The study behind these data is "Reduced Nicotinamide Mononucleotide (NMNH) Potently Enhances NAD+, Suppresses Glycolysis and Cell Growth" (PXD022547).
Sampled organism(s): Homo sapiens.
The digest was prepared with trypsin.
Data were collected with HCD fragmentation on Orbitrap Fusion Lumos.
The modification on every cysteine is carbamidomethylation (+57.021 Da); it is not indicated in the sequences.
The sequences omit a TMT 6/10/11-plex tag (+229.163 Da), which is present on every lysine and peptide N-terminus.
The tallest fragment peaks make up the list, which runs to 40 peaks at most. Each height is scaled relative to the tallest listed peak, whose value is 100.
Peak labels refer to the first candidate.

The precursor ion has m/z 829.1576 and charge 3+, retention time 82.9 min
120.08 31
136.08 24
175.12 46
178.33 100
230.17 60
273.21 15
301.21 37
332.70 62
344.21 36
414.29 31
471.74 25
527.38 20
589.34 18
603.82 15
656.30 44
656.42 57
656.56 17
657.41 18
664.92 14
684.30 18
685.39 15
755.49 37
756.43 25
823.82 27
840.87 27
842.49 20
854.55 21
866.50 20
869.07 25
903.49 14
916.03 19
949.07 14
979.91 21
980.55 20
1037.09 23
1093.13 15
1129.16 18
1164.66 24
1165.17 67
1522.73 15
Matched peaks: 175.12 (y1), 589.34 (y5), 1093.13 (y18²⁺), 301.21 (b1), 414.29 (b2), 527.38 (b3), 656.42 (b4), 755.49 (b5), 854.55 (b6), 949.07 (b14²⁺), 273.21 (a1), 230.17 (whole tag)
Proposed peptide: ALLEVVQSGGKNIELAVMR
Confidence: 90%
Error: +0.2 ppm
Cleavages seen: 8 of 18
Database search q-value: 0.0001
Protein: Proteasome subunit alpha type-7 (PSMA7, O14818)
Protein positions: 194-212
Taxon: Homo sapiens